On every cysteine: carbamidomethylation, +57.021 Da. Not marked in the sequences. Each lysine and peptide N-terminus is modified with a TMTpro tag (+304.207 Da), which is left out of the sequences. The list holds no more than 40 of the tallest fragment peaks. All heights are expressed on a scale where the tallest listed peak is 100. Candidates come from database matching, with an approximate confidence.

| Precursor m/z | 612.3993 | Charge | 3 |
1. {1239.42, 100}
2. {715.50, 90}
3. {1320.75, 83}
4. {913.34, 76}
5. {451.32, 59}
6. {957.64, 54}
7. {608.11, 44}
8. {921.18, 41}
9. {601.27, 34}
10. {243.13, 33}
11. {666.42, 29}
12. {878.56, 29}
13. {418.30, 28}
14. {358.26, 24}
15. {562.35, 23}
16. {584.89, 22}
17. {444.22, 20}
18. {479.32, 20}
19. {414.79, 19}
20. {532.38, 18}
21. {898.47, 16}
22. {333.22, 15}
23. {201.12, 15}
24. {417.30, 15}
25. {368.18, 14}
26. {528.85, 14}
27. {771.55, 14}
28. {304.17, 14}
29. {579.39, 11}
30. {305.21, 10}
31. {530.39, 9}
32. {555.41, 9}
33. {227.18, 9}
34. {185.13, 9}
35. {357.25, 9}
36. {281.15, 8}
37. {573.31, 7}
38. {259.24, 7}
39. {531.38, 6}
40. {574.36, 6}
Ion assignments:
ion	m/z
y_1+ +K	451.32
y_2+ +Q	579.39
y_3+ +S	666.42
y_5+ +VL	878.56
b_1+ +L	418.30
b_2+ +I	531.38
b_4+ +AL	715.50
b_6+ +LE	957.64
y_2-NH3+	562.35
cleaved tag	305.21
Possible identities: {"LIALLEVLSQK": 0.99}
PTMs: only the fixed ones; Formula: C73[13C]14H153N15[15N]4O22; Backbone bonds with an ion: 7 of 10; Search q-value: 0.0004; Order not shown by the fragments: A3-L4, L5-E6, V7-L8

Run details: The specimen is from Homo sapiens. Conditions of this sample: run type: fraction series; material: spinal cord tissue; extract: high-pH reversed-phase peptide fraction; fraction: 86. Cleaved with trypsin. How were the spectra acquired? On Orbitrap Astral, using HCD.